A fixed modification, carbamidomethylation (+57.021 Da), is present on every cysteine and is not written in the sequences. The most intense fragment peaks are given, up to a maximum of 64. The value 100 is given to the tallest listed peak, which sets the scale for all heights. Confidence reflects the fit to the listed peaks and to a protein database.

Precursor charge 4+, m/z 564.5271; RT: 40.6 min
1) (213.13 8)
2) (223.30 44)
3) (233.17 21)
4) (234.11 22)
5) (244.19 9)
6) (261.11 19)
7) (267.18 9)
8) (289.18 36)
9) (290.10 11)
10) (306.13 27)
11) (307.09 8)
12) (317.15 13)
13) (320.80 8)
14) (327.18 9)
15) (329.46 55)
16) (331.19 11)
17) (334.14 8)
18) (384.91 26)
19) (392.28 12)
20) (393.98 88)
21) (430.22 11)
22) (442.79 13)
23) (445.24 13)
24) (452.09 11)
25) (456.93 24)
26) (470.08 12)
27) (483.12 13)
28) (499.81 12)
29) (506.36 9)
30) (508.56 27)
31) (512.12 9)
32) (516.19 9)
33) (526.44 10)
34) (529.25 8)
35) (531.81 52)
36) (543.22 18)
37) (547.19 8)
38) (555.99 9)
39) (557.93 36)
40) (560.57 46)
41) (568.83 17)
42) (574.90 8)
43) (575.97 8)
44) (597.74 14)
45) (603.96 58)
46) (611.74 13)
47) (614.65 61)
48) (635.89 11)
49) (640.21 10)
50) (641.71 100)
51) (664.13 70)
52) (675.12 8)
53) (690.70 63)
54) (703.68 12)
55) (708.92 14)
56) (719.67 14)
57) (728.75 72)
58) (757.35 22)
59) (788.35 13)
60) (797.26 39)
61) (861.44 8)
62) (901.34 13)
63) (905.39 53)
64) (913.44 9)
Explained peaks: y3++ (223.30); a2 (306.13); y5++ (329.46); y2 (331.19); b2 (334.14); y6++ (393.98); y3 (445.24); b4-H2O (516.19); y13+++ (531.81); y4-NH3 (543.22); y9++ (557.93); y15+++ (603.96); y10++ (614.65); y16+++ (641.71); y11++ (664.13); y17+++ (690.70); y12++ (728.75); y13++ (797.26); y14++ (861.44); y7 (901.34); y15++ (905.39)
ID: WFLSEHEVLVNDEPDNRR
Conf.: 99%
Error: +1.2 ppm
Taxon: Bacillus subtilis
Measured neutral mass: 2254.079 Da

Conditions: The sample derives from Bacillus subtilis subsp. subtilis NCIB 3610 = ATCC 6051 = DSM 10. Recorded for this sample: strain: NCIB 3610; material: pellicle biofilm cells; time: 32 h. Proteolysis: trypsin. Fragmentation used: HCD. MS2 resolution: low (0.5 m/z tolerance).